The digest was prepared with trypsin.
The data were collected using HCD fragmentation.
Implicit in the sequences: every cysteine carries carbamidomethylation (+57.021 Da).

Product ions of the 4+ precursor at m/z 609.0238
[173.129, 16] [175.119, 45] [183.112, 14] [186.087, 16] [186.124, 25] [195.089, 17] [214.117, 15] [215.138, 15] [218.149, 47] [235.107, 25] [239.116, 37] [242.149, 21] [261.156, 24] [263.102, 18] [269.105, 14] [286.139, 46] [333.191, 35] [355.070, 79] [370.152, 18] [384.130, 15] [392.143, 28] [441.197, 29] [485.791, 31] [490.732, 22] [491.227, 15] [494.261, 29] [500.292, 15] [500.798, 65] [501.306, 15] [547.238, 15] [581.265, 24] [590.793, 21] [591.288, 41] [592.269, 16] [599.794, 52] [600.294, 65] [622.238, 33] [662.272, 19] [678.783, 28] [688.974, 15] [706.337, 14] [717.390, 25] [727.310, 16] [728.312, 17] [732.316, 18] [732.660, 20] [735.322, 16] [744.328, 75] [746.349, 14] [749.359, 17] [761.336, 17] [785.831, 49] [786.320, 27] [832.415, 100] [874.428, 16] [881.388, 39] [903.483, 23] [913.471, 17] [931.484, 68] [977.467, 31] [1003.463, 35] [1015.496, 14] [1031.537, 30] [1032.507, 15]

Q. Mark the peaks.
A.
744.33  y5
785.83  y12²⁺
175.12  y1
881.39  y6
239.12  b2
622.24  b5
441.20  y6²⁺
678.78  y10²⁺
581.27  y4
490.73  y7²⁺
370.15  b3
728.31  y11²⁺
727.31  b12²⁺
735.32  b6
384.13  int MHD

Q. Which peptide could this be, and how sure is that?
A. THMHDLKDVTCDVHYENYR
Conf.: almost certain, 99%

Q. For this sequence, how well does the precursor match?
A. We calculate m/z 609.0232, so the error is +1.0 ppm.

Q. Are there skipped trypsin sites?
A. Count: 1. Location: after K7.

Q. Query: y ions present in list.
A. y1, y4, y5, y6, y7, y10, y11 and y12.